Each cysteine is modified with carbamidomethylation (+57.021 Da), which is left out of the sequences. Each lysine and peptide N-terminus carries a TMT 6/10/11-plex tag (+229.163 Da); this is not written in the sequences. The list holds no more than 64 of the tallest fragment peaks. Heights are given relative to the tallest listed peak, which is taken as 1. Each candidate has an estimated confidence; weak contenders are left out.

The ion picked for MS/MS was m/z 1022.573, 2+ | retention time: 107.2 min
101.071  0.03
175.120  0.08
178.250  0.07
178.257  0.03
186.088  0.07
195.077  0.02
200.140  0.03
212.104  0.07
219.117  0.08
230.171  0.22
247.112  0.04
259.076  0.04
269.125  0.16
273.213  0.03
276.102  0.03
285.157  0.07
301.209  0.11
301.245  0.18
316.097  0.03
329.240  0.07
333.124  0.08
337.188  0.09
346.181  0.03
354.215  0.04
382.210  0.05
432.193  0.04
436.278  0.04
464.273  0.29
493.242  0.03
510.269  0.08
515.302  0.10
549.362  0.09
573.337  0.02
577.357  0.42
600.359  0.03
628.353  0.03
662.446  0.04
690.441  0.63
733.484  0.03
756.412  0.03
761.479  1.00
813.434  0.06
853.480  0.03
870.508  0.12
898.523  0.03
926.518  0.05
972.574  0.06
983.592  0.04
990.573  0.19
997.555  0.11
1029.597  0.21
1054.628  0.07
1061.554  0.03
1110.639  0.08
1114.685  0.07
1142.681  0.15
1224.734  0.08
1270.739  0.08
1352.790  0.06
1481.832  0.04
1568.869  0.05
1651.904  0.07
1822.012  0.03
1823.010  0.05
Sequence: VM(ox)SEQGLALPSLGVLER (confidence 0.90)
Modified residues: oxidation on M2
Taxon: Desulfitobacterium hafniense
Neutral mass: 2043.131 Da
Order not shown by the fragments: G6-L7, P10-L12, G13-E16
Peak assignments: y1 = 175.120 | y5 = 573.337 | y8 = 870.508 | y9 = 983.592 | y10 = 1054.628 | y12 = 1224.734 | y13 = 1352.790 | y14 = 1481.832 | y15 = 1568.869 | b1 = 329.240 | b8 = 1061.554 | y8-17 = 853.480 | y16-64 = 1651.904 | b4-64 = 628.353 | b5-64 = 756.412 | b6-64 = 813.434 | b7-64 = 926.518 | b8-64 = 997.555 | b9-64 = 1110.639 | a1 = 301.245 | p-64^2+ = 990.573 | Q immonium = 101.071 | cleaved tag = 230.171

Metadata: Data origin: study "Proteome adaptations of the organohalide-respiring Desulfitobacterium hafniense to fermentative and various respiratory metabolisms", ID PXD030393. In terms of species, the sample is from Desulfitobacterium hafniense DCB-2. Sample conditions: strain: DCB-2; material: cells; extract: OFF-Gel peptide fraction; fraction: 02. Proteins were proteolysed with trypsin. Spectra from Orbitrap Fusion Lumos, fragmentation method HCD.